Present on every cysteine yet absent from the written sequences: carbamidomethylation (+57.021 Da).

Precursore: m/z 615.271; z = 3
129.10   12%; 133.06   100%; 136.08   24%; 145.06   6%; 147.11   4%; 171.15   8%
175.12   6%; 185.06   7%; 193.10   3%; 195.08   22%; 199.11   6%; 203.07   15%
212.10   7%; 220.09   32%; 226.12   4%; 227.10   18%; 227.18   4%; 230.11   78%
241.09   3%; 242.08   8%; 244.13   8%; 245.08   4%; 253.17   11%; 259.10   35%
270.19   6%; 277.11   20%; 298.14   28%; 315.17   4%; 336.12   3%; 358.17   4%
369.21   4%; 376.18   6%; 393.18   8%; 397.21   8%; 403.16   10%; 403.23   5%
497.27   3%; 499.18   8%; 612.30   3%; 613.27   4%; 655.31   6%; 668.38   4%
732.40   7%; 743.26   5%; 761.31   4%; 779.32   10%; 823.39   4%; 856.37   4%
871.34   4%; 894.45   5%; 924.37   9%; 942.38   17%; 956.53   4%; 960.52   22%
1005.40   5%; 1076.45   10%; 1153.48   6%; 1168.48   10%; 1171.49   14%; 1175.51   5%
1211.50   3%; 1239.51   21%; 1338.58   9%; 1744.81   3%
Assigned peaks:
y1: 133.06
imm. Y: 136.08
int(GS): 145.06
int(PE-CO): 199.11
y2-NH3: 203.07
b2-H2O: 212.10
y2: 220.09
int(PE): 227.10
b2: 230.11
int(N[Deamidated]K): 244.13
int(DE): 245.08
y3-H2O: 259.10
y3: 277.11
int(APE): 298.14
int(N[Deamidated]KA): 315.17
int(GYD): 336.12
y4-H2O: 358.17
y4: 376.18
b3: 393.18
int(PEAV): 397.21
int(YGYD): 499.18
y7-H2O: 655.31
b16++: 856.37
b10-H2O: 1153.48
b10: 1171.49
Match: TQYGYDEN[Deamidated]KAPEAVGSN
How sure: 90%
Lower-ranked matches: -
Calculated monoisotopic mass: 1842.7908 Da
Bond coverage: 7 of 16
Observed mass: 1842.791 Da
Order taken from the database: T1-Q2, G4-A10, P11-A13

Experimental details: Organism(s): Sordaria macrospora. Recorded for this sample: strain: R19027 (wild type); genotype: wild type; genome: PRJNA391581; material: mycelium; time: 7 days; medium: BMM liquid medium; method: trypsin digestion, pH 8. Protein cleavage by trypsin.